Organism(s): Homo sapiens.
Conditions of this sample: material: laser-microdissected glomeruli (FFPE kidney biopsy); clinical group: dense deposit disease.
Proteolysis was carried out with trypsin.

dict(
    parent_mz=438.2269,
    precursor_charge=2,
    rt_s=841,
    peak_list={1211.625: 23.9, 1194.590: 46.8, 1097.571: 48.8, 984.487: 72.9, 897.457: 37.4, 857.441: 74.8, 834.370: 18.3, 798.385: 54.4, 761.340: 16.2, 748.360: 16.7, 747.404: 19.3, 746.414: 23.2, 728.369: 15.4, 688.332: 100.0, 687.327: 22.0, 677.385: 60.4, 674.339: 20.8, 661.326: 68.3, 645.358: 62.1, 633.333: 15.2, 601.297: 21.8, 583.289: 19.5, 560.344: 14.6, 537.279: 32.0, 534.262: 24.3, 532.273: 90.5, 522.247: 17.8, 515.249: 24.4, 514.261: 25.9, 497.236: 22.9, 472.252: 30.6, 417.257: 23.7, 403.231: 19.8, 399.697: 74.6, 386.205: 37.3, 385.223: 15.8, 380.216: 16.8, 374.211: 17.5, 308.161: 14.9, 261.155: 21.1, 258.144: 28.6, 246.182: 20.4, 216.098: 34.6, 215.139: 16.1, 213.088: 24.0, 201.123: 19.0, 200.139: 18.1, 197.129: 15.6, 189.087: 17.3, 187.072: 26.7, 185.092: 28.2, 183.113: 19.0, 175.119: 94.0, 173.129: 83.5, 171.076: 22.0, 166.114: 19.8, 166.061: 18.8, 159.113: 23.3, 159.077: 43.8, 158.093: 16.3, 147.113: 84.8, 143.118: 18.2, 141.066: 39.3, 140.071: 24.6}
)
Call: ETLEQQK (99%)
PTMs: none
Molecular formula: C36H62N10O15
Error: -0.4 ppm
Backbone bonds with an ion: 4 of 6
Protein: Coatomer subunit alpha (COPA, P53621)
Organism: Homo sapiens
Measured neutral mass: 874.439 Da
Stretches of unproven order: E1-T2
Matched peaks: y1 at 147.11 | b2-H2O at 213.09 | y2-NH3 at 258.14 | y3-NH3 at 386.21 | y3 at 403.23 | y4-H2O at 514.26 | y4-NH3 at 515.25 | y4 at 532.27 | y5 at 645.36